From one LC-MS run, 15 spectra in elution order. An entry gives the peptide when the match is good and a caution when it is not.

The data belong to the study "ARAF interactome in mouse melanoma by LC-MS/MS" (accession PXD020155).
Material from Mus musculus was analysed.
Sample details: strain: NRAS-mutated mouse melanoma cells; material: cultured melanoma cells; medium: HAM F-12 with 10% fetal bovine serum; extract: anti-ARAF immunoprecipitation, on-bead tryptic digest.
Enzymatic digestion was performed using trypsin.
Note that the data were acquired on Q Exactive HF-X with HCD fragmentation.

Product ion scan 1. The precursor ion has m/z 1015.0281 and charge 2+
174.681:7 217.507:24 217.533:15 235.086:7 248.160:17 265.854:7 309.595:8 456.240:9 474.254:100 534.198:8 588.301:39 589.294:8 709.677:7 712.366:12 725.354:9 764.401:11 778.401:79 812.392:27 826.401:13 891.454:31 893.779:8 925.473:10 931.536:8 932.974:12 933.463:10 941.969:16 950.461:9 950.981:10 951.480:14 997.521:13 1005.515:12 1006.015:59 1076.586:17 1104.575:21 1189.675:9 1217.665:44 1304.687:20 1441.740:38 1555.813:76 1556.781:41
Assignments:
248.160 y2 +TK
474.254 y4 +PE
588.301 y5 +N
725.354 y6 +H
812.392 y7 +S
925.473 y8 +I
1005.515 b10
1104.575 b11 +V
1217.665 b12 +I
1304.687 b13 +S
1441.740 b14 +H
1555.813 b15 +N
778.401 b15^2+
891.454 b17^2+ +PE
941.969 b18^2+ +T
456.240 y4-H2O
712.366 b14-H2O^2+
932.974 b18-H2O^2+
933.463 b18-NH3^2+
1076.586 a11
1189.675 a12
1006.015 precursor-H2O^2+
Call: LARASGNYATVISHNPETK - 90%
Chemical formula: C87H141N27O29
Neutral mass: 2028.042 Da

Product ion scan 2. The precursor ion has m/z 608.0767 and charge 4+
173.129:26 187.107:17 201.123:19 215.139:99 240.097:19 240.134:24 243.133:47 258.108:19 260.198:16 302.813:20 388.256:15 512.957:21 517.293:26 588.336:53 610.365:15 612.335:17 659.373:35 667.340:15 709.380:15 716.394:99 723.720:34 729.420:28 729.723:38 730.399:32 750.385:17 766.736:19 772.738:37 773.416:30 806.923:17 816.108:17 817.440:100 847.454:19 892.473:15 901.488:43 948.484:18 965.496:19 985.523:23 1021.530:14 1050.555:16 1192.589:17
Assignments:
260.198 y2 +IK
388.256 y3 +Q
517.293 y4 +E
588.336 y5 +A
659.373 y6 +A
716.394 y7 +G
817.440 y8 +T
948.484 y9 +M
1192.589 y11 +PF
901.488 y16^2+
729.723 y19^3+ +EQK
772.738 y20^3+ +E
243.133 b2 +LE
806.923 b13^2+
1021.530 b18^2+
892.473 y16-H2O^2+
215.139 a2
240.097 int EQ-H2O
258.108 int EQ
610.365 int PERVK
Call: LEEQKPERVKPFMTGAAEQIK - 99%
Chemical formula: C107H177N29O33S
Protein match: Translationally-controlled tumor protein (Tpt1, P63028)
Neutral mass: 2428.278 Da

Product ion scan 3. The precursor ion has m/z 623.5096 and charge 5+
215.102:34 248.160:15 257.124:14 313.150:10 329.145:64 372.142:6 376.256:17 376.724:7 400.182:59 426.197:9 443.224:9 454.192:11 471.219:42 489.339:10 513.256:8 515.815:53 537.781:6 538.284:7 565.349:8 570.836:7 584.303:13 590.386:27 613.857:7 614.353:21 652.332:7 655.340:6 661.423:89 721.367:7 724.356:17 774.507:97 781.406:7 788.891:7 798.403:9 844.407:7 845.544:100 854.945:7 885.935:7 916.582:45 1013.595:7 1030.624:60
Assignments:
788.891 y15^2+
885.935 y17^2+ +GH
652.332 y19^3+ +LA
724.356 y21^3+ +SE
513.256 b4
844.407 b7 +PYA
Call: NNRQPYAVSELAGHQTSAESWGTGRAVAR - 60%
Neutral mass: 3112.512 Da

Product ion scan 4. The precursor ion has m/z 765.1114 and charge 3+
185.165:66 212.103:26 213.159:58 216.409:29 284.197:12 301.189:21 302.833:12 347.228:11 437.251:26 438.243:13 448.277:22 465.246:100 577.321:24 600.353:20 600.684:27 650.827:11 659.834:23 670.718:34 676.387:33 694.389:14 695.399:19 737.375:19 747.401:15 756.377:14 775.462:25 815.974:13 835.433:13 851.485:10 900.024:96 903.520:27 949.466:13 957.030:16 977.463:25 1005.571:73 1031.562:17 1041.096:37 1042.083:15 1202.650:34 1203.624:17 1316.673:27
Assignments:
695.399 y13^2+
815.974 y15^2+ +QL
851.485 y16^2+ +A
900.024 y17^2+ +P
957.030 y18^2+ +N
1005.571 y19^2+ +P
670.718 y19^3+
1041.096 y20^2+ +A
213.159 b2 +VI
284.197 b3 +A
185.165 a2
Call: VIAPNPAQLQGQRGPPKPGIVR - 90%
Chemical formula: C102H173N33O27
Protein match: Transcriptional repressor p66-beta (Gatad2b, Q8VHR5)
Neutral mass: 2292.312 Da
Likely co-fragmented peptide: VLNGNQQVVETSLK, charge 2, m/z 764.92; its peaks: y3 347.228, y4 448.277, y5 577.321, y6 676.387, y12 1316.673

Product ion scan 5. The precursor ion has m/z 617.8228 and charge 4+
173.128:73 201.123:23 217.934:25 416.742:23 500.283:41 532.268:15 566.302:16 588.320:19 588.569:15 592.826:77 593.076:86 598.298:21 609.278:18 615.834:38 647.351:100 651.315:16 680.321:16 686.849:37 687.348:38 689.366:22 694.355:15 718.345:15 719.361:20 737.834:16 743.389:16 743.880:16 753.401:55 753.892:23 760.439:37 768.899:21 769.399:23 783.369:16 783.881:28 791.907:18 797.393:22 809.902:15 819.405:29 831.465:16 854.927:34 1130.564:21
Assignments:
598.298 y5
1130.564 y10
719.361 y13^2+ +GIH
783.881 y14^2+ +E
819.405 y15^2+ +A
854.927 y16^2+ +A
500.283 b4
647.351 b5 +F
760.439 b6 +I
831.465 b7 +A
592.826 b11-NH3^2+
Call: RTELFIAAEGIHTGQFVYCGKK - 90%
Chemical formula: C112H174N30O31S
Neutral mass: 2467.262 Da

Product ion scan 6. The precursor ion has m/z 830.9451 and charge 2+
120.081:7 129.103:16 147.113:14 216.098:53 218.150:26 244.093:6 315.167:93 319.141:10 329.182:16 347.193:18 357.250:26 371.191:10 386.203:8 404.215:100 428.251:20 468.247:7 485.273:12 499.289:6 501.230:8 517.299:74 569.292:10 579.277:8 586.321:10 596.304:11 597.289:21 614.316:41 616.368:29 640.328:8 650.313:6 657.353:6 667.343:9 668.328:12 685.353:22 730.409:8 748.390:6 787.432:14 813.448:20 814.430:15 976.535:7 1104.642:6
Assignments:
147.113 y1 +K
357.250 y3 +PL
976.535 y8
1104.642 y9 +K
685.353 b6
129.103 y1-H2O
667.343 b6-H2O
668.328 b6-NH3
657.353 a6
120.081 F immonium
Call: EAQDIKFTEEIPLK - 90%
Chemical formula: C75H121N17O25
Protein match: Insulin-like growth factor 2 mRNA-binding protein 3 (Igf2bp3, Q9CPN8)
Neutral mass: 1659.876 Da

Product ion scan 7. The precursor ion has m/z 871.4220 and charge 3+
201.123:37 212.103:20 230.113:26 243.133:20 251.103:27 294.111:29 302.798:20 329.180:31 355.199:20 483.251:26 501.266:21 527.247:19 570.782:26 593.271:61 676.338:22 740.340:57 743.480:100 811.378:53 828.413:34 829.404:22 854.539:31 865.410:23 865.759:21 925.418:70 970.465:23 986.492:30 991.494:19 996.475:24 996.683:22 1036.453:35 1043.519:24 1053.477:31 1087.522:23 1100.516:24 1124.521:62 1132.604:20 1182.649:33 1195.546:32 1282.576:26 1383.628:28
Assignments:
294.111 y2 +QM(ox)
593.271 y5 +KGN
740.340 y6 +F
811.378 y7 +A
925.418 y8 +N
1053.477 y9 +Q
527.247 y9^2+
1124.521 y10 +A
1195.546 y11 +A
1282.576 y12 +S
1383.628 y13 +T
201.123 b2 +TV
329.180 b3 +Q
501.266 b5 +TA
828.413 b9
986.492 b11 +AS
1087.522 b12 +T
230.113 y2-CH4SO
676.338 y6-CH4SO
1036.453 y9-NH3
483.251 b5-H2O
865.410 precursor-H2O^3+
Call: TVQTAAANAASTAATSAAQNAFKGNQM(ox) - 90%
Chemical formula: C106H174N34O41S
Protein match: Secretory carrier-associated membrane protein 1 (Scamp1, Q8K021)
Neutral mass: 2611.244 Da

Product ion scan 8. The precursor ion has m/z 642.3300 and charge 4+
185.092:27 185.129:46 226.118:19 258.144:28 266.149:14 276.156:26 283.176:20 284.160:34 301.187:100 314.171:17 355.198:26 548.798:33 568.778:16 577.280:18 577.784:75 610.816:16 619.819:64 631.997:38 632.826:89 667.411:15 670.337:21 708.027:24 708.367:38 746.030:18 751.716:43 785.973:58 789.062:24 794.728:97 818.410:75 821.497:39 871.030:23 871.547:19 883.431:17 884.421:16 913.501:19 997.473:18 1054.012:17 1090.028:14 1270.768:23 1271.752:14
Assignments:
276.156 y2 +EK
631.997 y15^3+
670.337 y16^3+ +D
708.027 y17^3+ +L
751.716 y18^3+ +M
794.728 y19^3+ +E
818.410 y20^3+ +A
185.129 b2 +LA
314.171 b3 +E
258.144 y2-H2O
708.367 y17^3+ isotope
Call: LAEMLDQRQAIEDELREHIEK - 90%
Chemical formula: C108H180N32O38S
Protein match: E3 ubiquitin-protein ligase BRE1A (Rnf20, Q5DTM8)
Neutral mass: 2565.291 Da
Likely co-fragmented peptide: SPVAPARGPLAAGLGPLVPGK, charge 3, m/z 642.38; its peaks: b2 185.092, b3 284.160, y3 301.187, b4 355.198, y7 667.411

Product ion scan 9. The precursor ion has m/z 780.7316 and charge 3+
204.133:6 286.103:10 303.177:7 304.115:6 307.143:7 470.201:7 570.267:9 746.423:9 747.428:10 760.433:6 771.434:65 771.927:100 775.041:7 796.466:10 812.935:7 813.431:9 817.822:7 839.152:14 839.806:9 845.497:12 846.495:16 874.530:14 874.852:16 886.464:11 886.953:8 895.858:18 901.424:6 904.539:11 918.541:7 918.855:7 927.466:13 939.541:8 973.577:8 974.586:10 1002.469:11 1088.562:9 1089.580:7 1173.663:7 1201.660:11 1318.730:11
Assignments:
204.133 y2 +GK
307.143 y3 +C
470.201 y4 +Y
901.424 y8
1002.469 y9 +T
570.267 y10^2+ +H
760.433 b6
1088.562 b10
1201.660 b11 +I
812.935 b15^2+
886.464 b16^2+ +F
927.466 b17-NH3^2+
1173.663 a11
775.041 precursor-NH3^3+
813.431 b15^2+ isotope
Call: RTELFIAAEGIHTGQFVYCGK - 99%
Chemical formula: C106H162N28O30S
Neutral mass: 2339.173 Da

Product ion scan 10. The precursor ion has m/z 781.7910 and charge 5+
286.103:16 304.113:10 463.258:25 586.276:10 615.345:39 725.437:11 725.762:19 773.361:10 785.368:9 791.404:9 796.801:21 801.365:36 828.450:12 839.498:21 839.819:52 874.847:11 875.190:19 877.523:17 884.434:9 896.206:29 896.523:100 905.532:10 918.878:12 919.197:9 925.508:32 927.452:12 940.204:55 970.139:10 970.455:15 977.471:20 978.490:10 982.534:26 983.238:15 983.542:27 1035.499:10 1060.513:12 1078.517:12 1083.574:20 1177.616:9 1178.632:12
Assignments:
615.345 y6
828.450 y9 +GGV
925.508 y10 +P
463.258 y10^2+
982.534 y11 +G
1083.574 y12 +T
791.404 b7
977.471 b9 +GE
1078.517 b10 +T
1060.513 b10-H2O
983.542 y11 isotope
Call: YLRSVGDGETVEFDVVEGEKGAEAANVTGPGGVPVQGSK - 60%
Neutral mass: 3903.919 Da

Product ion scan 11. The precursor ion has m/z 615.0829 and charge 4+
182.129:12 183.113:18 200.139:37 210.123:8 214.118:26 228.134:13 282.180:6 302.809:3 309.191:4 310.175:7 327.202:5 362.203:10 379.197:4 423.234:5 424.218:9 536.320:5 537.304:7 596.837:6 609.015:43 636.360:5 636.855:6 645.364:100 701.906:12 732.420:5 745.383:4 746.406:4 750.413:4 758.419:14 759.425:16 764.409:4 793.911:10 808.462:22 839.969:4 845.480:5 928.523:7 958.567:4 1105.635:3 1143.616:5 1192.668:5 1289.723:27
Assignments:
745.383 y11^2+
793.911 y12^2+ +P
758.419 b6
200.139 y3-NH3^2+
Call: LRPLYDIPYMFEAREFLRK - 60%
Neutral mass: 2456.302 Da
Likely co-fragmented peptide: QVVNIPSFIVRLDSQK, charge 3, m/z 615.02; its peaks: b2 228.134, b3 327.202, y3 362.203, y7 845.480, y8 958.567, y9 1105.635, y10 1192.668, y11 1289.723

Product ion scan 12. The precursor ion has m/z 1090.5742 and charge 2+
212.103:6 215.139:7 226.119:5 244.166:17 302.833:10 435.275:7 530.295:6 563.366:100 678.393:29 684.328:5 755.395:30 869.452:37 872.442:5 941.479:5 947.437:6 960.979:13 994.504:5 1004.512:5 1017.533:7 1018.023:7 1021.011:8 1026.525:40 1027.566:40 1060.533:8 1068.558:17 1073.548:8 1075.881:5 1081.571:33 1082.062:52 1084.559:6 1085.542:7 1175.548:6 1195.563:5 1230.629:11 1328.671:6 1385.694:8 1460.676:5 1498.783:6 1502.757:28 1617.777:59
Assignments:
563.366 y4
678.393 y5 +D
755.395 y12^2+
869.452 y14^2+ +ID
215.139 b2 +TL
1502.757 b13
1617.777 b14 +D
960.979 b16^2+ +FR
1081.571 precursor-H2O^2+
1082.062 precursor-NH3^2+
Call: TLLDIDNTRMTLDDFRIK - 90%
Chemical formula: C94H158N26O31S
Protein match: Keratin, type I cytoskeletal 9 (KRT9, P35527)
Neutral mass: 2179.134 Da

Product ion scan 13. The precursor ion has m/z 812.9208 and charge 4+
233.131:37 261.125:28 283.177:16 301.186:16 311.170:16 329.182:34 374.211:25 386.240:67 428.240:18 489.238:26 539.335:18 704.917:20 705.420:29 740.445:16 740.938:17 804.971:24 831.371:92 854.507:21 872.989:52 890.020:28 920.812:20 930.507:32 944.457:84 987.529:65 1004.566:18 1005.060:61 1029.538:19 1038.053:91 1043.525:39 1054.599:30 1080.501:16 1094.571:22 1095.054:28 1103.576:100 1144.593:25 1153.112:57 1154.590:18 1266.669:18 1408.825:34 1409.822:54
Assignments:
386.240 y4
872.989 y16^2+
930.507 y17^2+ +D
987.529 y18^2+ +N
1038.053 y19^2+ +T
1103.576 y20^2+ +M
1153.112 y21^2+ +V
1266.669 y24^2+ +GGI
920.812 y26^3+ +PM
261.125 b2 +M(ox)L
374.211 b3 +L
489.238 b4 +D
831.371 b8
944.457 b9 +I
1043.525 b10 +V
1029.538 y19-NH3^2+
1094.571 y20-H2O^2+
1095.054 y20-NH3^2+
1144.593 y21-NH3^2+
233.131 a2
Call: M(ox)LLDPMGGIVMTNDGNAILREIQVQHPAAK - 90%
Chemical formula: C139H234N40O43S3
Protein match: T-complex protein 1 subunit gamma (Cct3, P80318)
Neutral mass: 3247.654 Da

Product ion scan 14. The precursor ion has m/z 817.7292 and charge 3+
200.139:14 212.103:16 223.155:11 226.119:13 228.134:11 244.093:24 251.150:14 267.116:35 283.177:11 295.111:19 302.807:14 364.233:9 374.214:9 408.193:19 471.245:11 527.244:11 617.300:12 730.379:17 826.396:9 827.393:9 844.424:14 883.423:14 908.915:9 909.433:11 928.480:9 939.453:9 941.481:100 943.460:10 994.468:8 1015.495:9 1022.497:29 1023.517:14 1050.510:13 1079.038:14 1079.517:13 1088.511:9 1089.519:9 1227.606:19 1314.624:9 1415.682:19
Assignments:
928.480 y7
1227.606 y10 +PDS
1314.624 y11 +S
1415.682 y12 +T
908.915 y15^2+ +SWQ
1022.497 y18^2+ +GGL
1079.038 y19^2+ +I
295.111 b2 +M(ox)F
408.193 b3 +I
527.244 y4-NH3
617.300 b6-H2O
267.116 a2
228.134 int IGG
Call: M(ox)FIGGLSWQTSPDSLRDYFSK - 90%
Chemical formula: C111H163N27O34S
Neutral mass: 2450.166 Da

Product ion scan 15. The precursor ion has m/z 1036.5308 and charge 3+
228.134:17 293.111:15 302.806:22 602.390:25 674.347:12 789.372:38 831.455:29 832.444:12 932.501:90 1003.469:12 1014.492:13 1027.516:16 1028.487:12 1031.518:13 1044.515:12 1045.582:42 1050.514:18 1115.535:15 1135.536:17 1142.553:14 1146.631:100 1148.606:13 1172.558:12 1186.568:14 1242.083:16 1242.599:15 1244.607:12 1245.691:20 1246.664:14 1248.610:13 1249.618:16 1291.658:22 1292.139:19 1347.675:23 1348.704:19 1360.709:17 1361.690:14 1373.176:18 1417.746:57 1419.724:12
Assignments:
602.390 y6
831.455 y8 +ND
932.501 y9 +T
1045.582 y10 +I
1146.631 y11 +T
1245.691 y12 +V
1360.709 y13 +D
1417.746 y14 +G
1135.536 b11
1248.610 b12 +L
1347.675 b13 +V
674.347 b13^2+
789.372 b15^2+ +DD
1244.607 b24-H2O^2+
1249.618 b12 isotope
Call: SSFGPVGLDKM(ox)LVDDIGDVTITNDGATILK - 90%
Chemical formula: C135H223N33O48S
Protein match: T-complex protein 1 subunit alpha (Tcp1, P11983)
Neutral mass: 3106.571 Da